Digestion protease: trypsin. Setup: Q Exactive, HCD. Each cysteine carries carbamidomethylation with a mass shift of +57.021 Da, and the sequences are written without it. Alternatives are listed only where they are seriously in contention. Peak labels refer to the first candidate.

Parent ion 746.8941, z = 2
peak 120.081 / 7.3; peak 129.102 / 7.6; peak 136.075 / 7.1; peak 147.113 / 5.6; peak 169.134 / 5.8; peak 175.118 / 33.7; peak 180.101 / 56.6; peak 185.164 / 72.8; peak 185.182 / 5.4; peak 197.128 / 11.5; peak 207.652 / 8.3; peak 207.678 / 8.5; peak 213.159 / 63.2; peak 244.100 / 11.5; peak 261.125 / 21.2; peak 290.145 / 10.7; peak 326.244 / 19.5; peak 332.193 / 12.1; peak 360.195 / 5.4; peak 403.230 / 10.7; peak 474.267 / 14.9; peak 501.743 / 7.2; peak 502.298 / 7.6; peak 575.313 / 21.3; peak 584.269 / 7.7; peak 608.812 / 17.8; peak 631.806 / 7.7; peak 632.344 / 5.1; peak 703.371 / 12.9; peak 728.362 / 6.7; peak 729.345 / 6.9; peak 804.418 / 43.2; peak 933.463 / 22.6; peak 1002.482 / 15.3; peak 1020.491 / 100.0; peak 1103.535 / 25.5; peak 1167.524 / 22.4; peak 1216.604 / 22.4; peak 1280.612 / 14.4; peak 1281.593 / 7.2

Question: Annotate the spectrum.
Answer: y1+ = 175.118, y2+ = 290.145, y3+ = 403.230, y4+ = 474.267, y5+ = 575.313, y6+ = 703.371, y7+ = 804.418, y8+ = 933.463, y9+ = 1020.491, y10+ = 1167.524, y10++ = 584.269, y11+ = 1280.612, b2+ = 213.159, b3+ = 326.244, y9-H2O++ = 501.743, y10-CH4SO+ = 1103.535, y11-H2O++ = 631.806, b9-NH3+ = 1002.482, a2+ = 185.164, LM[+15.9949] internal = 261.125, VLM[+15.9949] internal = 360.195

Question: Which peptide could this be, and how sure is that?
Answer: LVLM[+15.9949]SETQTALDR (0.90)

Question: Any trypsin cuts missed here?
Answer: It has none.

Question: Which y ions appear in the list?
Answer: y1, y2, y3, y4, y5, y6, y7, y8, y9, y10 and y11.